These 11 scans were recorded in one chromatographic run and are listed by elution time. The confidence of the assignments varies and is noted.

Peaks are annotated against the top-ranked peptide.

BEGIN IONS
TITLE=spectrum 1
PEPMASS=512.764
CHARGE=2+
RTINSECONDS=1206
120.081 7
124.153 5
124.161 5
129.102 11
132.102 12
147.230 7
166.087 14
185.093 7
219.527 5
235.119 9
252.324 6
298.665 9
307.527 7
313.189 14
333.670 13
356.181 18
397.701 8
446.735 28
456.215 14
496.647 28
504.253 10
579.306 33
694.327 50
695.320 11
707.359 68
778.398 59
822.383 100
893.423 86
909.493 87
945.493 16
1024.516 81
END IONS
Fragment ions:
b7: 822.38
y8: 909.49
b8: 893.42
parent: 1024.52
internal-PSRTHQ: 707.36
b6: 694.33
y8-NH3++: 446.74
y3-H2O: 313.19
b4: 456.22
y1: 132.10
parent-NH3++: 504.25
a2: 185.09
Potential peptides:
- DPSRTHQAL 0.90
Chemical formula: C42H69N15O15

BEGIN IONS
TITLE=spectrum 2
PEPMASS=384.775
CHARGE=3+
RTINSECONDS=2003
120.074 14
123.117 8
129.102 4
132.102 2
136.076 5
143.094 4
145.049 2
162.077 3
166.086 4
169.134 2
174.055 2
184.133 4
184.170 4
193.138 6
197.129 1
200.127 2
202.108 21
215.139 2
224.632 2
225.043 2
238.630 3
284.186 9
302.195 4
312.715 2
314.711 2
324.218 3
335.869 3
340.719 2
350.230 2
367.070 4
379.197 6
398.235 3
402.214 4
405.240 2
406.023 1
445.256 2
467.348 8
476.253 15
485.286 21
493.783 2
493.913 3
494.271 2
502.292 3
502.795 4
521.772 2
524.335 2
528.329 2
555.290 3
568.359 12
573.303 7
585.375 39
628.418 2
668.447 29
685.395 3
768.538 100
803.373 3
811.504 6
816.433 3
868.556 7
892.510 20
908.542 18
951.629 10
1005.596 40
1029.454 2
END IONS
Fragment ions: none
Potential peptides: not identified

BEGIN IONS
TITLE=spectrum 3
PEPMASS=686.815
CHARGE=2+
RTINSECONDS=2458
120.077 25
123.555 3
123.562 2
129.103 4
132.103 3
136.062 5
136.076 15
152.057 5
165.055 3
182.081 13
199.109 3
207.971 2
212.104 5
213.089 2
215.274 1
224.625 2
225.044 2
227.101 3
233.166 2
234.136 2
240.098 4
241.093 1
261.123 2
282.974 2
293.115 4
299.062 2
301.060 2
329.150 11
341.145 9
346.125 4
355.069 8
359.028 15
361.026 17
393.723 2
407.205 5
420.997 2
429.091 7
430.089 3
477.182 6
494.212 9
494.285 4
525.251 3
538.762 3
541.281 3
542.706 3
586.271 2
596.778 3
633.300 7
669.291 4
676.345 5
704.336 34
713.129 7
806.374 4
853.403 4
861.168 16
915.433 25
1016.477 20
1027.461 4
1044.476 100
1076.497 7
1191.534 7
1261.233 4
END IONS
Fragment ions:
b9: 1044.48
b6: 704.34
b8: 915.43
a9: 1016.48
imm. Y: 136.08
y1: 182.08
y2: 329.15
internal-PNE: 341.15
b5: 633.30
b10: 1191.53
a6: 676.35
internal-PN: 212.10
b3: 407.21
y5: 669.29
internal-PE-CO: 199.11
internal-PE: 227.10
Potential peptides:
- YSRPEAPNEFY 0.95
Chemical formula: C63H85N15O20

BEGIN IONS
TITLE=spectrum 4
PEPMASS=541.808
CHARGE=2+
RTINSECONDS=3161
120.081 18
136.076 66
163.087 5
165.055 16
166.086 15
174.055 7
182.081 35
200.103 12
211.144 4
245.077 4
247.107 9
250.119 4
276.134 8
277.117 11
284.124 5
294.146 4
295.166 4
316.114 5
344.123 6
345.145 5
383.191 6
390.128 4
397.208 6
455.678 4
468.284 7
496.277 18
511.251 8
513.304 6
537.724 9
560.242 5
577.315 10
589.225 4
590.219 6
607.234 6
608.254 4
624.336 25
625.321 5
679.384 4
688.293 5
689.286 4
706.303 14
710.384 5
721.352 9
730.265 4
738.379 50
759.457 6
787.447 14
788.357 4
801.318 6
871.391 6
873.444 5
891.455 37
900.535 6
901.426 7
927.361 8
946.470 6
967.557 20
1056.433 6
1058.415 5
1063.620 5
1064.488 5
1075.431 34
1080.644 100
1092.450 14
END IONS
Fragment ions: none
Potential peptides: unassigned

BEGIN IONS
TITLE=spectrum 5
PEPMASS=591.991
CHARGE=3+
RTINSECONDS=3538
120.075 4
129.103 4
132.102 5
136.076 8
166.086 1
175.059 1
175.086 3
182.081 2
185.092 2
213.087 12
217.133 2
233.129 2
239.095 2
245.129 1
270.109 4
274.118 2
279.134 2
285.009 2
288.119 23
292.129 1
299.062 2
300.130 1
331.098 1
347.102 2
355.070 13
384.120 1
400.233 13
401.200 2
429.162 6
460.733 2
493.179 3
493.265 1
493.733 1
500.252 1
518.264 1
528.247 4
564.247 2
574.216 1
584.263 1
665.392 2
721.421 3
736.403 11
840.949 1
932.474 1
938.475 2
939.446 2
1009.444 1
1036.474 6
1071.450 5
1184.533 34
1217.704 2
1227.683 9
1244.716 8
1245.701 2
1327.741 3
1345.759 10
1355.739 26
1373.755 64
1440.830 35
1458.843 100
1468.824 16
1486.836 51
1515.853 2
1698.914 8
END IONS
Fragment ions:
a12: 1458.84
b11: 1373.76
b12: 1486.84
b11-H2O: 1355.74
y3: 288.12
b12-H2O: 1468.82
a11: 1345.76
b10-H2O: 1227.68
b14: 1698.91
imm. Y: 136.08
y3-H2O: 270.11
y13: 1515.85
b10: 1245.70
a10: 1217.70
y4: 401.20
b14-H2O++: 840.95
Potential peptides:
- EEIVRYLRSVQLPDG 0.85
- none of these 0.15
Chemical formula: C78H128N22O25

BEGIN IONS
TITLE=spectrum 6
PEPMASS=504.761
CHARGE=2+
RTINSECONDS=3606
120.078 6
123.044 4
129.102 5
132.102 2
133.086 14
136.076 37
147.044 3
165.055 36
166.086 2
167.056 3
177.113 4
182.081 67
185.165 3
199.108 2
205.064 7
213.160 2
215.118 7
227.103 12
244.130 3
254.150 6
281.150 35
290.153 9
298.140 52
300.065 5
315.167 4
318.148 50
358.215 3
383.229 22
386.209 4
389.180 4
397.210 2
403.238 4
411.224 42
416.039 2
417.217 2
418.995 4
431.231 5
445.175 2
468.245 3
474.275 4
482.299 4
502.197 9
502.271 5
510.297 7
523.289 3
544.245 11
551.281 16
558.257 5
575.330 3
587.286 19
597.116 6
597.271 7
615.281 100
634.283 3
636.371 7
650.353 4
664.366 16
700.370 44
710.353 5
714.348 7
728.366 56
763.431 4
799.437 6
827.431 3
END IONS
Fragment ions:
b6: 615.28
y1: 182.08
b7: 728.37
internal-PEA: 298.14
b3: 318.15
a7: 700.37
internal-IPEA: 411.22
imm. Y: 136.08
y2: 281.15
a6: 587.29
b6-CH4SO: 551.28
b7-CH4SO: 664.37
internal-PE: 227.10
b5: 544.25
a3: 290.15
b6-H2O: 597.27
b2: 205.06
a8: 799.44
b3-CH4SO: 254.15
b7-H2O: 710.35
b8-CH4SO: 763.43
b8: 827.43
internal-IV-CO: 185.17
internal-IV: 213.16
internal-PE-CO: 199.11
internal-GIPE: 397.21
Potential peptides:
- M[+15.9949]GIPEAIVY 0.95
Chemical formula: C46H73N9O14S

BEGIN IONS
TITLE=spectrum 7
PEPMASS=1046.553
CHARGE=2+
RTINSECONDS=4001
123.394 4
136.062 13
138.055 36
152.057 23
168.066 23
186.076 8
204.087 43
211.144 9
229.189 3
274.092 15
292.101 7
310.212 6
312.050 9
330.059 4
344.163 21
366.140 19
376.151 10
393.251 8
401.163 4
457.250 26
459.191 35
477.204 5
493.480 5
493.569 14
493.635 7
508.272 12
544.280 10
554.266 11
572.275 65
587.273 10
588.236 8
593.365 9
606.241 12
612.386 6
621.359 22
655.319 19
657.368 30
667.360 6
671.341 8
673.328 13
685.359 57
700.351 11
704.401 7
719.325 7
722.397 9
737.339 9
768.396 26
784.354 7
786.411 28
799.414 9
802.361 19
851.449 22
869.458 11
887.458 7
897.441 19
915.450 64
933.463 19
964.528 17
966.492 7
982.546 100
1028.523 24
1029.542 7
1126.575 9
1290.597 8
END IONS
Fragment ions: none
Potential peptides: none found
Seems to contain ions of: LPVM[+15.9949]DLTEL, 1+, precursor 1046.55. Ions: b2 211.14, b3 310.21, b4 457.25, b5 572.28, b6 685.36, y6 737.34, b7 786.41, b8 915.45, y8 933.46

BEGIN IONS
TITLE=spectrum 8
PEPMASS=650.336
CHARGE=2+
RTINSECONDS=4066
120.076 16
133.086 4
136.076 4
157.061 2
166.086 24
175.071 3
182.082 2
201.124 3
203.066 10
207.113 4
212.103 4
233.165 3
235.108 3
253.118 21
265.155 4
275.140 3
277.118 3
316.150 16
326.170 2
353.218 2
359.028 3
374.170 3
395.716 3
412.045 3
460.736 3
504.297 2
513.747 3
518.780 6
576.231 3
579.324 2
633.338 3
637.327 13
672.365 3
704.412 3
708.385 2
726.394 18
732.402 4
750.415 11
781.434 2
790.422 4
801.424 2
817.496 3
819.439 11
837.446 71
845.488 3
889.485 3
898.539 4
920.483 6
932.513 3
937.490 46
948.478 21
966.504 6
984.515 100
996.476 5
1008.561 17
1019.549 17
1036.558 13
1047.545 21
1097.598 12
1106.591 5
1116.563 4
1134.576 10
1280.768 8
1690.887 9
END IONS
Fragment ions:
y8: 984.52
y7: 837.45
y1: 166.09
b8: 948.48
y2: 253.12
b9: 1047.55
a9: 1019.55
b3: 316.15
y5: 637.33
y9: 1097.60
y6: 750.42
b7: 819.44
b10: 1134.58
b2: 203.07
a8: 920.48
y8-H2O: 966.50
a10: 1106.59
y6-H2O: 732.40
b10-H2O: 1116.56
internal-SI: 201.12
a2: 175.07
y2-H2O: 235.11
internal-FSIR: 504.30
b7-H2O: 801.42
Potential peptides:
- SDIFSIREVSF 0.99
Chemical formula: C59H90N14O19

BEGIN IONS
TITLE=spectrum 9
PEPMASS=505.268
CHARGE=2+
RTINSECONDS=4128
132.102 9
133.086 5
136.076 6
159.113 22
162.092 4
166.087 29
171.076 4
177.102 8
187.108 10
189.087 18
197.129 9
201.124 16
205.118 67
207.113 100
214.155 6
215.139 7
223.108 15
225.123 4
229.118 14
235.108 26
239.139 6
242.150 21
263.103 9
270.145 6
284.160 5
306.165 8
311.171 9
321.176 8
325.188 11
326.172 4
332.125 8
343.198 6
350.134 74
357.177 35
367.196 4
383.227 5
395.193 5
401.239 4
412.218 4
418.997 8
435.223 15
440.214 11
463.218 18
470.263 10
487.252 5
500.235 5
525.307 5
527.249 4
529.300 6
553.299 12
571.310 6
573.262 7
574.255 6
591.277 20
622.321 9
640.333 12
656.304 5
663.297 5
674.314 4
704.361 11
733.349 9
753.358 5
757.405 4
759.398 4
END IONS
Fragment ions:
a2: 207.11
b3: 350.13
y2: 205.12
internal-DIQ: 357.18
b2: 235.11
internal-IQ: 242.15
b5: 591.28
internal-TS: 189.09
b4: 463.22
internal-DI-CO: 201.12
a4: 435.22
internal-DI: 229.12
b6: 704.36
internal-QLT-H2O: 325.19
y2-H2O: 187.11
internal-DIQL: 470.26
internal-FD: 263.10
internal-LT-H2O: 197.13
b3-H2O: 332.13
y3: 306.17
internal-LT: 215.14
b5-H2O: 573.26
b5-NH3: 574.26
internal-QLT: 343.20
internal-IQ-CO: 214.16
y5-H2O: 529.30
internal-TS-H2O: 171.08
y7-H2O: 757.41
y4-H2O: 401.24
Potential peptides:
- SFDIQLTSV 0.95
Chemical formula: C45H72N10O16

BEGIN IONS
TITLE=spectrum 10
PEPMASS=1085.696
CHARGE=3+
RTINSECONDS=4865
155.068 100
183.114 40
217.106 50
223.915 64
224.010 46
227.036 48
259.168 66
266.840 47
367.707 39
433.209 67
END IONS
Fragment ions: none
Potential peptides: not identified

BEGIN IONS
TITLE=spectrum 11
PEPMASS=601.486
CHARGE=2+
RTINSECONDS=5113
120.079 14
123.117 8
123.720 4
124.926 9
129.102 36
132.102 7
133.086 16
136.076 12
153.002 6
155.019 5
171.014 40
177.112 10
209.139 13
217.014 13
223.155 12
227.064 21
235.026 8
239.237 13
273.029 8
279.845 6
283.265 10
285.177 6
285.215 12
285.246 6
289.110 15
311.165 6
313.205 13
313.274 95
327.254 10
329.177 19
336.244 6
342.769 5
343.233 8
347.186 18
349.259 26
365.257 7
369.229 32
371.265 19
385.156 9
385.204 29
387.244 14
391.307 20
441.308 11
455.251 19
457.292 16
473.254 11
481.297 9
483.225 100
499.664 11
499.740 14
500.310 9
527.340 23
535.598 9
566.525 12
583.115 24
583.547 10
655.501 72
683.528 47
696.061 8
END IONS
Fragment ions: none
Potential peptides: unidentified

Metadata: The sample was taken from Homo sapiens. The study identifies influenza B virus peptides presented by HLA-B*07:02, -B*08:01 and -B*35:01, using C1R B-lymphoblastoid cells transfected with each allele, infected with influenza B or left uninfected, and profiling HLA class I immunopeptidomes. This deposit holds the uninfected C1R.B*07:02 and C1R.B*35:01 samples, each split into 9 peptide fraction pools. Conditions of this sample: strain: C1R.B*35:01; material: B-lymphoblastoid cells; genotype: transfected with HLA-B*35:01; treatment: uninfected; extract: HLA class I peptides immunopurified with W6/32 antibody; fraction: pool 6. No protease digestion was performed before the peptides were measured. The measurements were made on Q Exactive.